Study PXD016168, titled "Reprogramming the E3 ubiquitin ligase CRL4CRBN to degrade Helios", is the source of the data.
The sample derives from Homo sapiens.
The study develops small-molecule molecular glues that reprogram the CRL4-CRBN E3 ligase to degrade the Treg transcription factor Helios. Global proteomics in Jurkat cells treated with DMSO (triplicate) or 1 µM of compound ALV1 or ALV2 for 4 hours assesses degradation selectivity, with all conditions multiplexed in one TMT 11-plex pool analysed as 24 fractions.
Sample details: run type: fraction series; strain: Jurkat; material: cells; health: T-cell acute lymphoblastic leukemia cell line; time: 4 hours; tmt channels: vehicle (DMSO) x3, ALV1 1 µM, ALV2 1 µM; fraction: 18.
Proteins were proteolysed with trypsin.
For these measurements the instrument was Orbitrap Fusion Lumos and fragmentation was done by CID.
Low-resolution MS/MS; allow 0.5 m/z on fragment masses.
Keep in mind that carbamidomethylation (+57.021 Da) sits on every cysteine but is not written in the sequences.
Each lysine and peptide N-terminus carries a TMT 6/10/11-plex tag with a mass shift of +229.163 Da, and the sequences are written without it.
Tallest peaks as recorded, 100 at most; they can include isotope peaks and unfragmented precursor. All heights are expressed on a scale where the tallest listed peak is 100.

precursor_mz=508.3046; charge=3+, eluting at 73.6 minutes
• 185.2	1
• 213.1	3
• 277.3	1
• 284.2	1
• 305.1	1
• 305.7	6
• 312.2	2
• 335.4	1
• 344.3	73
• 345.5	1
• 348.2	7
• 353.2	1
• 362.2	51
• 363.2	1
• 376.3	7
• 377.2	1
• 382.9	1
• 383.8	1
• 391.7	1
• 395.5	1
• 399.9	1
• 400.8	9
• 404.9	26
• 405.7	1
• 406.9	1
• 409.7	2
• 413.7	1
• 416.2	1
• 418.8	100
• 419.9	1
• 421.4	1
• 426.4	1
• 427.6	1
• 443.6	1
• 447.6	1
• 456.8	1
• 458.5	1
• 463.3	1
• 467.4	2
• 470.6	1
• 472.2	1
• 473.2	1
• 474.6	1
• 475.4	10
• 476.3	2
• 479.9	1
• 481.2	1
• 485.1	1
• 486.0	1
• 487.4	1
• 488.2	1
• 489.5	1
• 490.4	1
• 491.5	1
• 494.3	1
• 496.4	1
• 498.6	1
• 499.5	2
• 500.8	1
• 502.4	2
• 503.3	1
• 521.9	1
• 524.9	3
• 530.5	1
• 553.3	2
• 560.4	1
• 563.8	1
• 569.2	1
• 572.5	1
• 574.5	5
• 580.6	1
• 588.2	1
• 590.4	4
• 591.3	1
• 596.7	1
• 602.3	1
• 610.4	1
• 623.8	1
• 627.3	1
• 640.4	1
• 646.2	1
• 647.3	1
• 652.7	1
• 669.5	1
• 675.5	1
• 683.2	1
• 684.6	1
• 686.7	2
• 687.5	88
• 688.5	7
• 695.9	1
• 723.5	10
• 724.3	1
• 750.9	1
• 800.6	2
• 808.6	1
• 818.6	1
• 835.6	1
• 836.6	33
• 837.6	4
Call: ADHGLIPDVK (confidence 99%)
Formula: C63[13C]8H117N15[15N]2O19; Share of listed intensity explained: 84%; Bonds covered: 7 of 9; Protein match: Bifunctional peptidase and arginyl-hydroxylase JMJD5 (KDM8, Q8N371); Position in protein: 170-179; Taxon: Homo sapiens; Precursor neutral mass: 1521.892 Da; Stretches of unproven order: A1-H3
Annotation: 418.8 [b6 2+]; 687.5 [y4]; 344.3 [y4 2+]; 362.2 [b5 2+]; 836.6 [b6]; 723.5 [b5]; 475.4 [y2]; 400.8 [y5 2+]; 376.3 [y1]; 688.5 [y4 isotope]; 305.7 [b4 2+]; 574.5 [b9 2+]; 590.4 [y3]; 837.6 [b6 isotope]; 524.9 [b8 2+]; 502.4 [p-H2O 3+]; 409.7 [b6-H2O 2+]; 553.3 [b3]; 476.3 [y2 isotope]; 591.3 [y3 isotope]; 377.2 [y1 isotope]